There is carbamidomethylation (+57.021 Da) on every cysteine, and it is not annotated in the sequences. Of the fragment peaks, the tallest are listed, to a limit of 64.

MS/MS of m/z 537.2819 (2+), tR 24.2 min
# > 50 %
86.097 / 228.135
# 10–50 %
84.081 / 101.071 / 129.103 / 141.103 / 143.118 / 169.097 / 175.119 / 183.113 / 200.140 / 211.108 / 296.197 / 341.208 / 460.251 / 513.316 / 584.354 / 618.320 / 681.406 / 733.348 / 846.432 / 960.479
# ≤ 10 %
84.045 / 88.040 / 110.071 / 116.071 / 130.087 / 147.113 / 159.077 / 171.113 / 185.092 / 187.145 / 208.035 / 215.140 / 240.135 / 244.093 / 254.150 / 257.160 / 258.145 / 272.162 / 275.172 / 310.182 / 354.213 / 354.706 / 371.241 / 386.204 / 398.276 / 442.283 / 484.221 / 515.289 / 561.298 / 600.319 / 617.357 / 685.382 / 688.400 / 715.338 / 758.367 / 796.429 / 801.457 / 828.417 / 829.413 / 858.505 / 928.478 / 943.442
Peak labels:
m/z 84.045: Q-NH3 immonium
m/z 84.081: K-NH3 immonium
m/z 86.097: L/I immonium
m/z 88.040: D immonium
m/z 101.071: Q immonium
m/z 129.103: y1-H2O
m/z 130.087: y1-NH3
m/z 147.113: y1
m/z 159.077: internal-GT
m/z 200.140: a2
m/z 211.108: b2-NH3
m/z 228.135: b2
m/z 257.160: y2-H2O
m/z 258.145: y2-NH3
m/z 275.172: y2
m/z 386.204: y3-NH3
m/z 460.251: y4
m/z 561.298: y5
m/z 618.320: y6
m/z 715.338: y7-H2O
m/z 733.348: y7
m/z 828.417: y8-H2O
m/z 829.413: y8-NH3
m/z 846.432: y8
m/z 943.442: y9-NH3
m/z 960.479: y9
Match: LNLDGTGQQK [secure]
Molecular formula: C44H76N14O17 | Calculated mass: 1072.5513 Da | Mass error: -1.9 ppm | Matched intensity: 60% | Cleavages seen: 8 of 9 | Neutral mass: 1072.549 Da

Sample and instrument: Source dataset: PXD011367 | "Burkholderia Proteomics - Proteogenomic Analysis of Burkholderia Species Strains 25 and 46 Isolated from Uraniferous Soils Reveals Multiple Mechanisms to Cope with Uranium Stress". The origin of the sample is Burkholderia sp. H5.7(2011). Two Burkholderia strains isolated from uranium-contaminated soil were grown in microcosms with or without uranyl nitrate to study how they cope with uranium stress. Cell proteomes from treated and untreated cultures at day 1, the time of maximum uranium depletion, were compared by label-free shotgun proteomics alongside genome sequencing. Sample details: strain: SRS-46; genome: SAMN08567954; material: cells; treatment: uranyl nitrate; dose: 1000 µM uranium; time: 1 day; medium: 4 M medium with 0.04% yeast extract. Peptides were produced with trypsin as the protease. These spectra were measured on Q Exactive.